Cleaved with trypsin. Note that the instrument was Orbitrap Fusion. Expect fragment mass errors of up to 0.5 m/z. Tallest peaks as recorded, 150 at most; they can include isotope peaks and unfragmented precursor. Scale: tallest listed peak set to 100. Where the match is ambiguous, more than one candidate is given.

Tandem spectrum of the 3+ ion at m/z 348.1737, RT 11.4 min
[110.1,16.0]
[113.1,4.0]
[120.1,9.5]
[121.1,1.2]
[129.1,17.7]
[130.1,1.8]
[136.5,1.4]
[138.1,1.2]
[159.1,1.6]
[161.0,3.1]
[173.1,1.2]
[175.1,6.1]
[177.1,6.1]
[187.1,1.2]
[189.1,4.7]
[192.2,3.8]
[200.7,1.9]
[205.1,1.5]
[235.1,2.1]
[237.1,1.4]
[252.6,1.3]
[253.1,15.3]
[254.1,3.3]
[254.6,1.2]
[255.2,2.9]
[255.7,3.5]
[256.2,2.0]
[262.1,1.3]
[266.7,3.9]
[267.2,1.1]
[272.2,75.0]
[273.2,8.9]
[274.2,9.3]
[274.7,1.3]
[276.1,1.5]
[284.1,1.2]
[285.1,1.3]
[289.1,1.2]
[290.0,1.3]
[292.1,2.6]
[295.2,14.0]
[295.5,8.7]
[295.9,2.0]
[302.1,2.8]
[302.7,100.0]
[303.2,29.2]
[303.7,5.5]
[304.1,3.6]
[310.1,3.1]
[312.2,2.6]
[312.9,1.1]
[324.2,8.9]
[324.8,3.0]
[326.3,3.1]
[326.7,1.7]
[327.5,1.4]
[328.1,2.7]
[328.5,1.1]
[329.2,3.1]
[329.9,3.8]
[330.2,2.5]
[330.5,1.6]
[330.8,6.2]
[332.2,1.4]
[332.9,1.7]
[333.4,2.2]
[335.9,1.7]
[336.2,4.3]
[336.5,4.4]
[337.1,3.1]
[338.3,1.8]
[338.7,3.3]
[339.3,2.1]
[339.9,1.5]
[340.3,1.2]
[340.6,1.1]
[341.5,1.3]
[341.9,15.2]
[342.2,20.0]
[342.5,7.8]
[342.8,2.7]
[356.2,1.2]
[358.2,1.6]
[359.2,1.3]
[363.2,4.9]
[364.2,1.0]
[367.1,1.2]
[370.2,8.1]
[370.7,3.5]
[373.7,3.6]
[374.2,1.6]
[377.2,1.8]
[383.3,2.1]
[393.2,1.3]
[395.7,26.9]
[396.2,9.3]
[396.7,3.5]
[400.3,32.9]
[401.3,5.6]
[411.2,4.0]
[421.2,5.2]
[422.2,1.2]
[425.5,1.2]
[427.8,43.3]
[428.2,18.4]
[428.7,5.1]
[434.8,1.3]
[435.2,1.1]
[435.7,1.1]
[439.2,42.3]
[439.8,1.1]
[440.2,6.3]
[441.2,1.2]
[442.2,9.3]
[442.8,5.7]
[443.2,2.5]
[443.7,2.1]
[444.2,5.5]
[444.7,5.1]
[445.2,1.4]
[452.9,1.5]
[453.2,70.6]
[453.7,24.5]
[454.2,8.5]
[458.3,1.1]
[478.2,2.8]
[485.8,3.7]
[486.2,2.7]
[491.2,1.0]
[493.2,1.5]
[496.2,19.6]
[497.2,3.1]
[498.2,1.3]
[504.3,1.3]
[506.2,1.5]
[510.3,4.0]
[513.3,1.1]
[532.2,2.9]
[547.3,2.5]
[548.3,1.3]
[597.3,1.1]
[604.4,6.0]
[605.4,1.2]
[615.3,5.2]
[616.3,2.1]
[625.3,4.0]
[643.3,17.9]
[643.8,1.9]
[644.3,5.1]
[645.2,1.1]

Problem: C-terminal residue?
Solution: Arginine, R.

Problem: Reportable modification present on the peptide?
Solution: No modification to report.

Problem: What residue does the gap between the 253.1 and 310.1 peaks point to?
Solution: Gap 57.0: glycine (G), residue mass 57.0.

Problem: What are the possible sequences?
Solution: HDGEGFKPR (99%)

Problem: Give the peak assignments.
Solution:
mz,ion
302.7,y5(2+)
272.2,y2
453.2,y8(2+)
439.2,b4
400.3,y3
395.7,y7(2+)
342.2,p-H2O(3+)
496.2,b5
643.3,b6
110.1,immonium H
253.1,b2
120.1,immonium F
274.2,y4(2+)
175.1,y1
604.4,y5
401.3,y3 13C
497.2,b5 13C
310.1,b3
547.3,y4
605.4,y5 13C

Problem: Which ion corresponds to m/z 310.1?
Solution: m/z: 310.1 | Ion: b3 | Description: the first 3 residues (HDG), charge 1+